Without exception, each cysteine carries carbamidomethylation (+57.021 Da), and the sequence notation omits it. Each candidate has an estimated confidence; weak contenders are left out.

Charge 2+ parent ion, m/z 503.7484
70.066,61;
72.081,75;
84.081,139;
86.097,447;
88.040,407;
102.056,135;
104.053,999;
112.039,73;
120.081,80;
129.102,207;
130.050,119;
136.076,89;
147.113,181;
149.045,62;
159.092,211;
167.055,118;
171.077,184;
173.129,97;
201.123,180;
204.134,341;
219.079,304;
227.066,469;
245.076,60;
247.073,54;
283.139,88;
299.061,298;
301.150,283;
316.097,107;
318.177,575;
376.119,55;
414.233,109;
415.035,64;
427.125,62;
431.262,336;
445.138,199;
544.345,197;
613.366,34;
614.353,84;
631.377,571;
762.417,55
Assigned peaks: [(104.053, "imm M"), (318.177, "y3"), (631.377, "y6"), (227.066, "b2-H2O"), (86.097, "imm L/I"), (88.040, "imm D"), (204.134, "y2"), (431.262, "y4"), (219.079, "internal-MS"), (301.150, "y3-NH3"), (129.102, "y1-H2O"), (445.138, "b4-H2O"), (544.345, "y5"), (147.113, "y1"), (201.123, "internal-SL"), (84.081, "imm K-NH3"), (102.056, "a1"), (130.050, "b1"), (414.233, "y4-NH3"), (173.129, "internal-SL-CO"), (614.353, "y6-NH3"), (245.076, "b2"), (762.417, "y7"), (376.119, "b3"), (247.073, "internal-DM"), (613.366, "y6-H2O")]
Call: (+42.01)-SDMSLLNGK (0.99)
Modifications: acetylation on the N-terminus
Theoretical neutral mass: 1005.4801 Da
Error: +2.1 ppm
Explained intensity: 81%
Bonds covered: 8 of 8

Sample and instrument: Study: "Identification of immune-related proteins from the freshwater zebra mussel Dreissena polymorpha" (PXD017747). The sample originates from Dreissena polymorpha. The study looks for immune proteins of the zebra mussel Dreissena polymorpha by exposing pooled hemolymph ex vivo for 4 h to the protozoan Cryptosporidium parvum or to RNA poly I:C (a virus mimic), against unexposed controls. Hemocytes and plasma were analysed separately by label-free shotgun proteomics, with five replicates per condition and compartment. Peptides were generated by digestion with trypsin. MS instrument: Q Exactive HF.